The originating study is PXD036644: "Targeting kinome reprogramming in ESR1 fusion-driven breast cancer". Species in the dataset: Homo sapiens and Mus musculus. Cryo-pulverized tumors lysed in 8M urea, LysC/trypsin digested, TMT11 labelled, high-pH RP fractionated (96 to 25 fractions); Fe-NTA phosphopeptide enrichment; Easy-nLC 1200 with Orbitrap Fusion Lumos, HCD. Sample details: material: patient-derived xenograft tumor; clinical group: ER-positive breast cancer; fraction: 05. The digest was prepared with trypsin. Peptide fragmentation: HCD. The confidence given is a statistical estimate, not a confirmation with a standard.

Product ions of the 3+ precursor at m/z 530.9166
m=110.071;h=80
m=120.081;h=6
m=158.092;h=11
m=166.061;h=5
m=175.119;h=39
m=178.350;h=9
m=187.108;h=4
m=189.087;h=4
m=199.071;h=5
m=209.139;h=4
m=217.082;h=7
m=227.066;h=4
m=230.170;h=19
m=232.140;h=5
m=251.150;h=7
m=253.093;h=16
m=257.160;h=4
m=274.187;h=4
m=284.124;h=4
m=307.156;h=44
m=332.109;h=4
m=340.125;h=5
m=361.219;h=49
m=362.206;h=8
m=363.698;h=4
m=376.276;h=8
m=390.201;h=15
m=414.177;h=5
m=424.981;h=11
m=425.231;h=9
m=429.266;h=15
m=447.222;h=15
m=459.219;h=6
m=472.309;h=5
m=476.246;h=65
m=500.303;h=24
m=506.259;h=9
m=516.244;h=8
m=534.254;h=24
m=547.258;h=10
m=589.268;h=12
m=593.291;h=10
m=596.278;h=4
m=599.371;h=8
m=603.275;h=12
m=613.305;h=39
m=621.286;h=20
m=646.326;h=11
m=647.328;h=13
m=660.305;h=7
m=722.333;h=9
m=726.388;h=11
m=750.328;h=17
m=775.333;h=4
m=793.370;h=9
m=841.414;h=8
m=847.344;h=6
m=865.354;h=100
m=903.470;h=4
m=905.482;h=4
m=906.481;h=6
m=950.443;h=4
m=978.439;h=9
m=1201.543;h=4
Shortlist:
1) [TMT6plex]-C[Carbamidomethyl]GSSEDLHDSVR	99%
Mods: a TMT 6/10/11-plex tag on the N-terminus and carbamidomethylation on C1 | Molecular formula: C60[13C]4H104N19[15N]O25S | Intensity explained: 78% | Bond coverage: 11 of 11 | From protein: Hepatoma-derived growth factor-related protein 2 (HDGFL2, Q7Z4V5) | Organism: Homo sapiens | Order not shown by the fragments: none
Marked peaks:
m=110.071;h=80 <immonium H>
m=120.081;h=6 <?>
m=158.092;h=11 <y1-NH3>
m=166.061;h=5 <?>
m=175.119;h=39 <y1>
m=178.350;h=9 <?>
m=187.108;h=4 <SV internal>
m=189.087;h=4 <SE-CO internal>
m=199.071;h=5 <SE-H2O internal>
m=209.139;h=4 <?>
m=217.082;h=7 <SE internal>
m=227.066;h=4 <?>
m=230.170;h=19 <whole tag>
m=232.140;h=5 <?>
m=251.150;h=7 <LH internal>
m=253.093;h=16 <HD internal>
m=257.160;h=4 <y2-NH3>
m=274.187;h=4 <y2>
m=284.124;h=4 <?>
m=307.156;h=44 <y5(2+)>
m=332.109;h=4 <SED internal>
m=340.125;h=5 <HDS internal>
m=361.219;h=49 <y3>
m=362.206;h=8 <a1>
m=363.698;h=4 <y6(2+)>
m=376.276;h=8 <?>
m=390.201;h=15 <b1>
m=414.177;h=5 <?>
m=424.981;h=11 <?>
m=425.231;h=9 <?>
m=429.266;h=15 <?>
m=447.222;h=15 <b2>
m=459.219;h=6 <y4-NH3>
m=472.309;h=5 <?>
m=476.246;h=65 <y4>
m=500.303;h=24 <?>
m=506.259;h=9 <a3>
m=516.244;h=8 <b3-H2O>
m=534.254;h=24 <b3>
m=547.258;h=10 <?>
m=589.268;h=12 <?>
m=593.291;h=10 <a4>
m=596.278;h=4 <y5-NH3>
m=599.371;h=8 <?>
m=603.275;h=12 <b4-H2O>
m=613.305;h=39 <y5>
m=621.286;h=20 <b4>
m=646.326;h=11 <?>
m=647.328;h=13 <?>
m=660.305;h=7 <?>
m=722.333;h=9 <a5>
m=726.388;h=11 <y6>
m=750.328;h=17 <b5>
m=775.333;h=4 <?>
m=793.370;h=9 <?>
m=841.414;h=8 <y7>
m=847.344;h=6 <b6-H2O>
m=865.354;h=100 <b6>
m=903.470;h=4 <?>
m=905.482;h=4 <?>
m=906.481;h=6 <?>
m=950.443;h=4 <a7>
m=978.439;h=9 <b7>
m=1201.543;h=4 <y11>